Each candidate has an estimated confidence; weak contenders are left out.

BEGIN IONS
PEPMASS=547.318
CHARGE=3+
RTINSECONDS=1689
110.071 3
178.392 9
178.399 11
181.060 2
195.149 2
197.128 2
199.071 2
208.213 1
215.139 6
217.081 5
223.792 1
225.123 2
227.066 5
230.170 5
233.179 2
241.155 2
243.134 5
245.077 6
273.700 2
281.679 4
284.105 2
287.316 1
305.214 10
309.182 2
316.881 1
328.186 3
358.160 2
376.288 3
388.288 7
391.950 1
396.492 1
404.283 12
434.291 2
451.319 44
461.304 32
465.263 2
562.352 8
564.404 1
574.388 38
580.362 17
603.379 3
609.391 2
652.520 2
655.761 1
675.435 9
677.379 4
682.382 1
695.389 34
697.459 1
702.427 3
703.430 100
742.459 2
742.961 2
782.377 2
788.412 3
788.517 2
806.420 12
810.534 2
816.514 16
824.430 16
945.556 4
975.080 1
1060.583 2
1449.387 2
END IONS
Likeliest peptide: (tmtpro)-VGIEIEDEK(tmtpro)
Assignment confidence: 99%
Modifications: a TMTpro tag on the N-terminus and a TMTpro tag on K9 | Formula: C60[13C]14H124N12[15N]4O24 | Calculated mass: 1638.9325 Da | Intensity explained: 81% | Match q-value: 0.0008 | Organism: Saccharomyces cerevisiae | Measured neutral mass: 1638.932 Da | Peptide ends: one end was not made by the enzyme | Residues the ladder does not order: none
Assigned peaks: int IE-CO = 215.139, int ED-CO = 217.081, int IE-H2O = 225.123, int ED-H2O = 227.066, int IE = 243.134, int ED = 245.077, y2-H2O++ = 281.679, whole tag = 305.214, int IED = 358.160, a1+ = 376.288, b1+ = 404.283, y1-NH3+ = 434.291, y1+ = 451.319, b2+ = 461.304, y2-H2O+ = 562.352, b3+ = 574.388, y2+ = 580.362, a4+ = 675.435, y3-H2O+ = 677.379, y3+ = 695.389, b4+ = 703.430, a5+ = 788.517, y4-H2O+ = 806.420, b5+ = 816.514, y4+ = 824.430, b6+ = 945.556, b7+ = 1060.583

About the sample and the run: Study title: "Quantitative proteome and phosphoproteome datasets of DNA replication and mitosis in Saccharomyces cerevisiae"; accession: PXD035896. The sample was prepared from Saccharomyces cerevisiae. Cells harvested by centrifugation, rinsed with 20% TCA, digested, TMT-labelled and multiplexed; proteome and phosphopeptide-enriched fractions analysed on Orbitrap Fusion Lumos and Orbitrap Eclipse. Sample conditions: strain: W303; material: cells; genotype: wild type; medium: YEPD (yeast extract, peptone, glucose); method: TMT isobaric labelling. Proteins were subjected to digestion with trypsin. Note that fragmentation was by HCD.